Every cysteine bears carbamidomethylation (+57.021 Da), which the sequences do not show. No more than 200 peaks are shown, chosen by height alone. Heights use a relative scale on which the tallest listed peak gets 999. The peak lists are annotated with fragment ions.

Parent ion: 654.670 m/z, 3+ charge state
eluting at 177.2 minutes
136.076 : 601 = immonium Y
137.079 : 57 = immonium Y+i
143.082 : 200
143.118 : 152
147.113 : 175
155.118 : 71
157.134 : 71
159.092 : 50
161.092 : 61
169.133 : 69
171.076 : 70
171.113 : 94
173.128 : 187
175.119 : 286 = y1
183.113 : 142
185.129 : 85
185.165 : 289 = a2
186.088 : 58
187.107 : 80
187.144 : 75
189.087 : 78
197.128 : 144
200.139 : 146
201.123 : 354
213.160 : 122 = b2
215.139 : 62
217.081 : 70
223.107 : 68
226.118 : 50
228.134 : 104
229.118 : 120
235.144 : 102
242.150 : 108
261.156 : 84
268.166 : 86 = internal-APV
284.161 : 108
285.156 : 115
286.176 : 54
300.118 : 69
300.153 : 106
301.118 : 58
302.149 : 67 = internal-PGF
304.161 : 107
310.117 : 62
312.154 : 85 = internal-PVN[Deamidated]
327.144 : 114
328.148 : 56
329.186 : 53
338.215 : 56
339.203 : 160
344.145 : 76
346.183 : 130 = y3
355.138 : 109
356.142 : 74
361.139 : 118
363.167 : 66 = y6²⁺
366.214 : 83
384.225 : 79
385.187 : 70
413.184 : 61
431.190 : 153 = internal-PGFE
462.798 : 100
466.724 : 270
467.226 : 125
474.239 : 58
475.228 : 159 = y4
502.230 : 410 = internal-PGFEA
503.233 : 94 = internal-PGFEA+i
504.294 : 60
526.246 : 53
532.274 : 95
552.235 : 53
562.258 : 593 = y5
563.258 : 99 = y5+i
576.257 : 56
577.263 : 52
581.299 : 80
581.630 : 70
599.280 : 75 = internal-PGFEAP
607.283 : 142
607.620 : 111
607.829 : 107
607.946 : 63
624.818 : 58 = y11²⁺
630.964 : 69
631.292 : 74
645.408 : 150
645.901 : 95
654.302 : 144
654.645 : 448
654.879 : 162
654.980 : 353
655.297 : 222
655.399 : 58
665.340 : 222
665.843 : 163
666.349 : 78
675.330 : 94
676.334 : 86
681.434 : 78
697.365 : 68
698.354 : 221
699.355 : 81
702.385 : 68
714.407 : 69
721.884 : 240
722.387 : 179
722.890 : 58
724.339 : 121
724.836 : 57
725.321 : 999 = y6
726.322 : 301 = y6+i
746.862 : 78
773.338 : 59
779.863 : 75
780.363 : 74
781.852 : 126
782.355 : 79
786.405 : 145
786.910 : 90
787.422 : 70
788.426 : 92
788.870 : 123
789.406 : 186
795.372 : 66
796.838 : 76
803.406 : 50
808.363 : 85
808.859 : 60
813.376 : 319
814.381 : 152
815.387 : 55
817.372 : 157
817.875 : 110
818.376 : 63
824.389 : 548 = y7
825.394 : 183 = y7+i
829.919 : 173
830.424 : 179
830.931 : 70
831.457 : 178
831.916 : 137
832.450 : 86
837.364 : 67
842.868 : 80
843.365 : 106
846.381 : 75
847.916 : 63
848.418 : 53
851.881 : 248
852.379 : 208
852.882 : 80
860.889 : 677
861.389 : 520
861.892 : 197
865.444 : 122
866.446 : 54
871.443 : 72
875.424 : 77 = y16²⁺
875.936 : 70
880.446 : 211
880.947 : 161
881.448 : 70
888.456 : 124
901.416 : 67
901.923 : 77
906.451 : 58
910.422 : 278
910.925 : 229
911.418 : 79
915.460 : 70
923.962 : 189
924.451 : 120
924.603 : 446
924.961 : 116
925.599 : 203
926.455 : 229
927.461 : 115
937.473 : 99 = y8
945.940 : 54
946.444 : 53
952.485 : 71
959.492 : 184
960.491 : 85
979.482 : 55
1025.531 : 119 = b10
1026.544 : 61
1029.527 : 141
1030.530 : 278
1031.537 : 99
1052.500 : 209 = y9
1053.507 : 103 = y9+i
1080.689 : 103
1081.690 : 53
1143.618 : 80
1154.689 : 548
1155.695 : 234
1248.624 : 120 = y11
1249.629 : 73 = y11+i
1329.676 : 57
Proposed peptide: LVPGFEAPVN[Deamidated]LVYSEGNR
Confidence: very strong
Explained intensity: 23%
Cleavages seen: 10 of 17
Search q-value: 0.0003
Residues the ladder does not order: L1-V2, P3-A7, P8-V9, G16-N17

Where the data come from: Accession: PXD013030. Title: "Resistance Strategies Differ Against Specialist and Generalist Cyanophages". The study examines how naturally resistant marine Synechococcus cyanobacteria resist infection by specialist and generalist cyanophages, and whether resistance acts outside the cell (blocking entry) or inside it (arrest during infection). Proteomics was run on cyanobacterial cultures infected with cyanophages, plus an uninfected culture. Experimental condition: organism: Synechococcus; treatment: cyanophage infection. The digest was prepared with trypsin. Data were collected with HCD fragmentation on Q Exactive.